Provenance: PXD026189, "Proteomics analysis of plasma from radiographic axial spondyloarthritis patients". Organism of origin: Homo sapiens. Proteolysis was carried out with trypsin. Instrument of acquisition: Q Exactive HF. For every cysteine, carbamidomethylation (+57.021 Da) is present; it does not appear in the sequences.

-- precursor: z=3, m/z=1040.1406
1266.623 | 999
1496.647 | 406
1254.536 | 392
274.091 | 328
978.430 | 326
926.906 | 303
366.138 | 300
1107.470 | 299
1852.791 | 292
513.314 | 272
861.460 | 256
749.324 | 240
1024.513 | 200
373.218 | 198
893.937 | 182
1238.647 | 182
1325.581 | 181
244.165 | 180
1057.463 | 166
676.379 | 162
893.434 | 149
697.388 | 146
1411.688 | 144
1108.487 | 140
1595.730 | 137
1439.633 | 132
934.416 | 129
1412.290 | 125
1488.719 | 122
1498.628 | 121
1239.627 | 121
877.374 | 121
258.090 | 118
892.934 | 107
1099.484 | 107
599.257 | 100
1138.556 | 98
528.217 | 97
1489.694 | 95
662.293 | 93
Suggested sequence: RSVAVYGQYGGQPCVGNAFETQSCEPTR 99%
Mods: only the fixed ones; Bond coverage: 17 of 27; From protein: Complement component C7 (C7, P10643); Organism: Homo sapiens; Measured neutral mass: 3117.400 Da; Order not shown by the fragments: R1-V5, G7-Q8, P13-C14, C24-E25, P26-R28
Peaks accounted for:
  258.090 internal-PC
  373.218 y3
  513.314 b5
  599.257 internal-PCVGNA
  662.293 y5
  676.379 b6
  749.324 y6
  861.460 b8
  877.374 y7
  926.906 y16++
  978.430 y8
  1024.513 b9
  1107.470 y9
  1138.556 b11
  1254.536 y10
  1266.623 b12
  1325.581 y11
  1439.633 y12
  1496.647 y13
  1595.730 y14
  1852.791 y16